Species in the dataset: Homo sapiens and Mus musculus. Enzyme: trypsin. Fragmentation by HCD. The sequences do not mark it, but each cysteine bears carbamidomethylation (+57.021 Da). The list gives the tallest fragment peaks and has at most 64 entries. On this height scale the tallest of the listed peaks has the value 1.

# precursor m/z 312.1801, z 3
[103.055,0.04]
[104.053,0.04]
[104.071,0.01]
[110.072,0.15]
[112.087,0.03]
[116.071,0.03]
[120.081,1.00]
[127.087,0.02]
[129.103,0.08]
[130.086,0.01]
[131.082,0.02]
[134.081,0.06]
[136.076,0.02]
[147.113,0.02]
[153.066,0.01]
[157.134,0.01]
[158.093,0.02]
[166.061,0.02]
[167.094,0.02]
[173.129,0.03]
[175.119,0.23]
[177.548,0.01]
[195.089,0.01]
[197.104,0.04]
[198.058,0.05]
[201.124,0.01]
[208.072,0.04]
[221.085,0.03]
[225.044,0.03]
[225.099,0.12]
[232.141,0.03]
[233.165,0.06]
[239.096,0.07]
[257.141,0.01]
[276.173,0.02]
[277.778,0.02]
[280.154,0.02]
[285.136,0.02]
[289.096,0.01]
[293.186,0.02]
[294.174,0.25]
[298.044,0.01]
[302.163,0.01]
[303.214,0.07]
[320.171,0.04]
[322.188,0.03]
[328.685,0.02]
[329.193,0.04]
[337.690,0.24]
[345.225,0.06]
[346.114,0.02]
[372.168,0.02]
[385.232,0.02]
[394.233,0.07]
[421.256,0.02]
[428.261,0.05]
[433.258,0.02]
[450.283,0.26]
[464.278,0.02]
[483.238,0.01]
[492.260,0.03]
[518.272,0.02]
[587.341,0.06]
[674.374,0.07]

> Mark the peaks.
y1 +R 175.119, y2 +K 303.214, y3 +F 450.283, y4 +H 587.341, y4²⁺ 294.174, y5 +S 674.374, y5²⁺ 337.690, y6²⁺ +L 394.233, y1-NH3 158.093, y3-NH3 433.258, y5-H2O²⁺ 328.685, y6-H2O²⁺ 385.232, a2 233.165, internal LS-CO 173.129, internal SH-CO 197.104, internal LS 201.124, internal SH 225.099, internal HF-CO 257.141, internal FK 276.173, internal HF 285.136, internal SHF 372.168, imm. H 110.072, imm. R-NH3 112.087, imm. F 120.081

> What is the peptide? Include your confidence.
FLSHFKR
Confidence: 99%
Next best: -

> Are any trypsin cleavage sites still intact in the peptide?
The sequence shows 1: after K6.

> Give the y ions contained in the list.
y1, y2, y3, y4, y5 and y6.

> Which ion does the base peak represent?
Ion imm. F is the peak at m/z 120.081: the immonium ion of phenylalanine.